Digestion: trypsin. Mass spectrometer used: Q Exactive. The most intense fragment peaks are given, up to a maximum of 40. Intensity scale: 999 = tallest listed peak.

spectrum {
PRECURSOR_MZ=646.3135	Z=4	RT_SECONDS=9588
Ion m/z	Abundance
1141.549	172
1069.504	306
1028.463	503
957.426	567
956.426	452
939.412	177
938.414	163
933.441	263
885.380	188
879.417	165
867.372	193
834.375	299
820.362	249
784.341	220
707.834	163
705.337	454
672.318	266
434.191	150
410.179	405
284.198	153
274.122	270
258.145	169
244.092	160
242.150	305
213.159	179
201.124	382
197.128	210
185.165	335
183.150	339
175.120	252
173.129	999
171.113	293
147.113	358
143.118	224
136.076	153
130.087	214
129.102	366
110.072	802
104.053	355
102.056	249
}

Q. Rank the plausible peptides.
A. SGQHPYNTALVAAMIAHDGAEATEK
Assignment confidence: 0.99
Alternative assignments: none close

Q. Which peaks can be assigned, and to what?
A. 102.056 = immonium E | 104.053 = immonium M | 110.072 = immonium H | 129.102 = y1-H2O | 130.087 = y1-NH3 | 136.076 = immonium Y | 143.118 = internal-VA-CO | 147.113 = y1 | 171.113 = internal-VA | 185.165 = internal-LV-CO | 213.159 = internal-LV | 242.150 = internal-VAA | 244.092 = internal-DGA | 258.145 = y2-H2O | 274.122 = internal-AAM | 284.198 = internal-ALV | 410.179 = b4 | 434.191 = b8-H2O 2+ | 672.318 = y13 2+ | 705.337 = y7 | 707.834 = y14 2+ | 784.341 = b7 | 820.362 = y8 | 867.372 = b8-H2O | 885.380 = b8 | 938.414 = b9-H2O | 939.412 = b9-NH3 | 956.426 = b9 | 957.426 = y9 | 1028.463 = y10 | 1069.504 = b10 | 1141.549 = y11

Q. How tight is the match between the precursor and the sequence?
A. That is an error of +0.7 ppm, since the calculated m/z is 646.3131.

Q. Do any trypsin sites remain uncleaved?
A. Missed sites: 0.

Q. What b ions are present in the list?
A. b4, b7, b8, b9 and b10.

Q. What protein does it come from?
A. ABC transporter, solute-binding protein (L490_2762, A0ABR4RJH4), residues 164 to 188.